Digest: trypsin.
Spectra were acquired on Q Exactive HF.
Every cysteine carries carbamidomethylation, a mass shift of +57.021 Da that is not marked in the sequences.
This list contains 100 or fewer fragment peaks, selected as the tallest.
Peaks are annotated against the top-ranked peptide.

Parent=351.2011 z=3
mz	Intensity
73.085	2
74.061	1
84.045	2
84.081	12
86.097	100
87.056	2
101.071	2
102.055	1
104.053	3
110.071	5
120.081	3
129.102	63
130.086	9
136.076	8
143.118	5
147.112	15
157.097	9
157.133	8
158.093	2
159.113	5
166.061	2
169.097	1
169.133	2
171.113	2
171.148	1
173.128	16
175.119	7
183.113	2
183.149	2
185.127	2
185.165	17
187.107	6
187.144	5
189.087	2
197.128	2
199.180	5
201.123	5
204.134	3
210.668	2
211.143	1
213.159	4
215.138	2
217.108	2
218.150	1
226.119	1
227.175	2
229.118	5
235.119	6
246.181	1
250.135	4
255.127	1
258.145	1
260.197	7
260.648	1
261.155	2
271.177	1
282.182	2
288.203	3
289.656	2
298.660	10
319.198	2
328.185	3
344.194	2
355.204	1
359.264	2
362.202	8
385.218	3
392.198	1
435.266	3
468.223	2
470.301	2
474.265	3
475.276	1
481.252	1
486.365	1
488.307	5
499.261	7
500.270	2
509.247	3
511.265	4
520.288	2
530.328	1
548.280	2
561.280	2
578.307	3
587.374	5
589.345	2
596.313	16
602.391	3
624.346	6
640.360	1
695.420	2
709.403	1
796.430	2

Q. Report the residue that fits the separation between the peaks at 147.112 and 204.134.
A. Difference 57.022, in line with glycine (G) (residue mass 57.021).

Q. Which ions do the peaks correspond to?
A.
  147.112 y1
  74.061 y1 2+
  204.134 y2
  362.202 y4
  499.261 y5
  250.135 y5 2+
  596.313 y6
  298.660 y6 2+
  709.403 y7
  355.204 y7 2+
  796.430 y8
  157.097 b2
  130.086 y1-NH3
  187.107 y2-NH3
  344.194 y4-H2O
  481.252 y5-H2O
  578.307 y6-H2O
  289.656 y6-H2O 2+
  129.102 a2
  173.128 int(SL-CO)
  183.113 int(SL-H2O)
  183.149 int(LP-CO)
  201.123 int(SL)
  211.143 int(LP)
  235.119 int(PH)
  84.081 immonium K-NH3
  86.097 immonium L/I
  110.071 immonium H

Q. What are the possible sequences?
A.
1. GVVSLPHGTGK - 0.99